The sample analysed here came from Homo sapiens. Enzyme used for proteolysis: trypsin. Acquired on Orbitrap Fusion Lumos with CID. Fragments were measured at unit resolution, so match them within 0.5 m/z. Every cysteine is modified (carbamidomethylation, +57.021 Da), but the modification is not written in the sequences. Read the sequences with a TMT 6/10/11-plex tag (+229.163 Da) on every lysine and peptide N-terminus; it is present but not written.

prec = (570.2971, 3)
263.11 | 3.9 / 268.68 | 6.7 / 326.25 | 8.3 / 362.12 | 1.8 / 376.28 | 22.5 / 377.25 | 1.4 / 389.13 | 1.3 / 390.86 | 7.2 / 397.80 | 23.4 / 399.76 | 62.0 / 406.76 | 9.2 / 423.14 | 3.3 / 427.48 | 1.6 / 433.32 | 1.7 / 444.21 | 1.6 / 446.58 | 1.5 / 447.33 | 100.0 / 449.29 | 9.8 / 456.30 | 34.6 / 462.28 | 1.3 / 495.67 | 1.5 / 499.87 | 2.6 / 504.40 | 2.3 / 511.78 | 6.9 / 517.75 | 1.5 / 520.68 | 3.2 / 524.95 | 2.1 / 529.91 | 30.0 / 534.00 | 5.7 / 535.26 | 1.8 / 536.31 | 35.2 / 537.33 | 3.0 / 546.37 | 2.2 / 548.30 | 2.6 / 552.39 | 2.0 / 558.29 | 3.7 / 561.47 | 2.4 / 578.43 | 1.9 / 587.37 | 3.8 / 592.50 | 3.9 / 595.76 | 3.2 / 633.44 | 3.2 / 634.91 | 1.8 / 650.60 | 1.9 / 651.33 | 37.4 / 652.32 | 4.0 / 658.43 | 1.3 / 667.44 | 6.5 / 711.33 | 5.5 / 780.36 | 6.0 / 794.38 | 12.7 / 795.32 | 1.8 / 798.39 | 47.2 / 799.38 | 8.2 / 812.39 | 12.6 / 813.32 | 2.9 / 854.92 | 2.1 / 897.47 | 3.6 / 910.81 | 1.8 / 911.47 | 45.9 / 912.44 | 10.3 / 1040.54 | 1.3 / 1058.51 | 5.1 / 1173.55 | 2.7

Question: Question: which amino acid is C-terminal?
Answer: K = lysine.

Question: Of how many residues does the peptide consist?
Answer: It contains 10 residues.

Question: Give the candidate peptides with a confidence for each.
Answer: GFNYTVFDCK
ID confidence: very strong, 99%

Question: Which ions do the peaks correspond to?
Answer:
| m/z | ion |
|---|---|
| 376.28 | y1 |
| 536.31 | y2 |
| 268.68 | y2^2 |
| 651.33 | y3 |
| 326.25 | y3^2 |
| 798.39 | y4 |
| 399.76 | y4^2 |
| 897.47 | y5 |
| 449.29 | y5^2 |
| 499.87 | y6^2 |
| 548.30 | b3 |
| 711.33 | b4 |
| 812.39 | b5 |
| 406.76 | b5^2 |
| 911.47 | b6 |
| 456.30 | b6^2 |
| 1058.51 | b7 |
| 529.91 | b7^2 |
| 1173.55 | b8 |
| 587.37 | b8^2 |
| 667.44 | b9^2 |
| 780.36 | y4-H2O |
| 794.38 | b5-H2O |
| 397.80 | b5-H2O^2 |
| 447.33 | b6-H2O^2 |
| 377.25 | y1 M+1 |
| 537.33 | y2 M+1 |
| 652.32 | y3 M+1 |
| 795.32 | b5-H2O M+1 |
| 799.38 | y4 M+1 |
| 813.32 | b5 M+1 |
| 912.44 | b6 M+1 |

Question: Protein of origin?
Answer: Dynein axonemal assembly factor 10 (DNAAF10, Q96MX6), residues 16 to 25.

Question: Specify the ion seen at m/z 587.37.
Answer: The identity of the m/z 587.37 peak is b8^2: the first 8 residues (GFNYTVFD), charge 2+.